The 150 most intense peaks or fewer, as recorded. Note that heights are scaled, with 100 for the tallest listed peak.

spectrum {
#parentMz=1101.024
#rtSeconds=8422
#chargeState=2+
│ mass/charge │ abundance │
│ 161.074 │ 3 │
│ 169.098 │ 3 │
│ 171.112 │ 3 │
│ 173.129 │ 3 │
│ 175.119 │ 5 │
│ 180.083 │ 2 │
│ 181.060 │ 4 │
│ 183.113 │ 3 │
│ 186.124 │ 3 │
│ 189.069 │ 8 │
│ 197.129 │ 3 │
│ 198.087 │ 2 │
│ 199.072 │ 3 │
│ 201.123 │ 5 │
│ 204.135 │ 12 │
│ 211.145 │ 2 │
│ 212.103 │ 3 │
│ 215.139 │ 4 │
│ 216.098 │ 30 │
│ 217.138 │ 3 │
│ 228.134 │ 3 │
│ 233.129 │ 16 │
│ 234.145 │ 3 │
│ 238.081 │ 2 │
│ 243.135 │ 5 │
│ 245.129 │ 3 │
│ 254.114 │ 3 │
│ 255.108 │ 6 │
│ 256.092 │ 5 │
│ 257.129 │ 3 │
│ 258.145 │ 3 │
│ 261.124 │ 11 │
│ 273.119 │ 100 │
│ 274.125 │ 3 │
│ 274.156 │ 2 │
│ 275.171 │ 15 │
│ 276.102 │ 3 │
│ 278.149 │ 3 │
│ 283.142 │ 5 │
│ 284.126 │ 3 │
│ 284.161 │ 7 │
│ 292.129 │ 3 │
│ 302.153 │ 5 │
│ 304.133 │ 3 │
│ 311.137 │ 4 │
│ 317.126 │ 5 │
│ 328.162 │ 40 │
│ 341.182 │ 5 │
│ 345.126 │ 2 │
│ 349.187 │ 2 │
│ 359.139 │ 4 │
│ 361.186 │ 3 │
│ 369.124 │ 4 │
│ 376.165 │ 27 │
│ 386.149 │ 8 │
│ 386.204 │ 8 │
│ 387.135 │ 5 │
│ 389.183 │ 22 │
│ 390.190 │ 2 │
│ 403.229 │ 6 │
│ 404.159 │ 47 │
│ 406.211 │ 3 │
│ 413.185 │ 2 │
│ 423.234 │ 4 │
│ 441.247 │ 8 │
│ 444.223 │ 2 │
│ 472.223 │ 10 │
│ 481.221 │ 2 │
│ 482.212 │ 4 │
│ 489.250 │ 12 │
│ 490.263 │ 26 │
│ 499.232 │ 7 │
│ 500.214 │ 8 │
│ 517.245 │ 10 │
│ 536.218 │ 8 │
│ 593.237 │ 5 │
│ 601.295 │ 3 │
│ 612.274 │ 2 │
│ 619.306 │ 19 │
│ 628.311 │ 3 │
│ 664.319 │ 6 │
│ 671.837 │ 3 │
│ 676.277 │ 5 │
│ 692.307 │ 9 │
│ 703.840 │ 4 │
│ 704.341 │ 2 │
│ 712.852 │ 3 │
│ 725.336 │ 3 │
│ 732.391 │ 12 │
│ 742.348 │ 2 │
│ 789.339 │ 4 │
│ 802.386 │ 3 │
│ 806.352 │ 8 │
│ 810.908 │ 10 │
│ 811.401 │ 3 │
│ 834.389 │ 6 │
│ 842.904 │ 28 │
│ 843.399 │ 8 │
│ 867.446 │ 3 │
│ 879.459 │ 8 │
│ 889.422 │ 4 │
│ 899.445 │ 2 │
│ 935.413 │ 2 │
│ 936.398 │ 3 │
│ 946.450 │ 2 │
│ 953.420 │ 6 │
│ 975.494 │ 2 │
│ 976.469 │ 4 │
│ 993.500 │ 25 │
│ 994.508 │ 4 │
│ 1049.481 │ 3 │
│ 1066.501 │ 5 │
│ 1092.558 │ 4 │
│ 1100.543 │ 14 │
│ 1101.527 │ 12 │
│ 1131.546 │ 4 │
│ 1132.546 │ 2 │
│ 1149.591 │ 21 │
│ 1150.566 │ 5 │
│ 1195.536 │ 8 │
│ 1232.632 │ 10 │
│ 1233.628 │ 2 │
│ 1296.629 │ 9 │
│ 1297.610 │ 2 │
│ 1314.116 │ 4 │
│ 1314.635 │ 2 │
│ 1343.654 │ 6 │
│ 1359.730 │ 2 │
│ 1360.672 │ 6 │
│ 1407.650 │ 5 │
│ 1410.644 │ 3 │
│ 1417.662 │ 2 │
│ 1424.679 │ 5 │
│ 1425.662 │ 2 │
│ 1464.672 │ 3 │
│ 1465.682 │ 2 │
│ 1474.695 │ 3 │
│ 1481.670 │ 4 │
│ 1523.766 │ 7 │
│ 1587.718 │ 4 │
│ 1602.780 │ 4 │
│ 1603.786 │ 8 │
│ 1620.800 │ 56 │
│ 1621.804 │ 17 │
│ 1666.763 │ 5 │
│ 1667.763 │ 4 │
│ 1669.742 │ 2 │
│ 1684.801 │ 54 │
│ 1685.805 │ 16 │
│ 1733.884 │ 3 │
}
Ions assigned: 204.135 is y2 +GK; 275.171 is y3 +A; 403.229 is y4 +Q; 490.263 is y5 +S; 619.306 is y6 +E; 732.391 is y7 +L; 879.459 is y8 +F; 993.500 is y9 +N; 1149.591 is y11 +GV; 1296.629 is y12 +M(ox); 1424.679 is y13 +Q; 712.852 is y13++; 1684.801 is y15 +PY; 842.904 is y15++; 899.445 is y16++ +I; 216.098 is b2 +SQ; 273.119 is b3 +G; 404.159 is b4 +M; 517.245 is b5 +I; 186.124 is y2-H2O; 258.145 is y3-NH3; 386.204 is y4-NH3; 601.295 is y6-H2O; 975.494 is y9-H2O; 976.469 is y9-NH3; 1232.632 is y12-CH4SO; 1407.650 is y13-NH3; 703.840 is y13-H2O++; 1620.800 is y15-CH4SO; 810.908 is y15-CH4SO++; 834.389 is y15-NH3++; 1733.884 is y16-CH4SO; 867.446 is y16-CH4SO++; 198.087 is b2-H2O; 199.072 is b2-NH3; 255.108 is b3-H2O; 256.092 is b3-NH3; 386.149 is b4-H2O; 387.135 is b4-NH3; 499.232 is b5-H2O; 500.214 is b5-NH3; 376.165 is a4; 489.250 is a5; 161.074 is internal GM-CO; 189.069 is internal GM; 211.145 is internal IP; 215.139 is internal LE-CO; 233.129 is internal PY-CO; 243.135 is internal LE; 261.124 is internal PY; 276.102 is internal QM(ox); 292.129 is internal YQ; 302.153 is internal GMI; 304.133 is internal M(ox)GV; 317.126 is internal QGM; 361.186 is internal VNF; 389.183 is internal PYQ; 536.218 is internal PYQM(ox); 593.237 is internal PYQM(ox)G; 692.307 is internal PYQM(ox)GV; 274.125 is b3 iso1; 704.341 is y13-H2O++ iso1; 843.399 is y15++ iso1; 994.508 is y9 iso1; 1233.628 is y12-CH4SO iso1; 1621.804 is y15-CH4SO iso1; 1685.805 is y15 iso1
Best match: SQGMIPYQM(ox)GVNFLESQAGK
Confidence in the match: 0.99
Mods: oxidation on M9
Bond coverage: 15 of 19
Protein match: Calponin-like protein OV9M (clik-1, Q23050)
Neutral mass: 2200.033 Da

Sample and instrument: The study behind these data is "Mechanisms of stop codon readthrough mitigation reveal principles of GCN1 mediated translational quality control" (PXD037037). Species in the dataset: Caenorhabditis elegans and Homo sapiens. Proteolysis: trypsin. The instrument was Q Exactive HF, and the fragmentation method was HCD.